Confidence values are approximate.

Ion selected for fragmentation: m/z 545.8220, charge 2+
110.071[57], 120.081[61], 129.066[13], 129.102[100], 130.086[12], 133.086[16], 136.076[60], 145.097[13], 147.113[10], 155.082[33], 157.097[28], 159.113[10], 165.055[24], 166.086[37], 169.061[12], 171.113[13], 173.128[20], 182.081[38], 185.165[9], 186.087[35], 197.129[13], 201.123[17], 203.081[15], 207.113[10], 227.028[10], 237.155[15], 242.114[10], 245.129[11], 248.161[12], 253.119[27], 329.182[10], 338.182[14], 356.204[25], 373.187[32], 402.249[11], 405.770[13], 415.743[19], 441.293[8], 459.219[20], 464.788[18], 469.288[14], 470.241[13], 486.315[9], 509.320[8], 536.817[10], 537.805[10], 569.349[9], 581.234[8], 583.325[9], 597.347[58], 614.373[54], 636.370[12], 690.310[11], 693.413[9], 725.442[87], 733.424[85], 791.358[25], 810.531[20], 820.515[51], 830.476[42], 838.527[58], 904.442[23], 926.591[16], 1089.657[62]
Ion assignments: 120.081 (imm F); 166.086 (y1); 253.119 (y2); 356.204 (b3); 441.293 (a4); 469.288 (b4); 536.817 (precursor-H2O²⁺); 569.349 (a5); 597.347 (b5); 725.442 (b6); 810.531 (a7); 820.515 (b7-H2O); 838.527 (b7)
Possible identities:
  AQRIQKLSF (0.99)
Mods: none; Molecular formula: C49H83N15O13; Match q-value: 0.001; Species: Homo sapiens; Measured neutral mass: 1089.629 Da; Stretches of unproven order: A1-R3

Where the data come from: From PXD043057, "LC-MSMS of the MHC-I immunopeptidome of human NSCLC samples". The biological material was derived from Homo sapiens. Sample conditions: material: lung tumor tissue; clinical group: non-small cell lung carcinoma; extract: MHC class I immunoprecipitation (W6/32), eluted peptides. The samples were not digested with a protease. The mass spectrometer used for acquisition was orbitrap.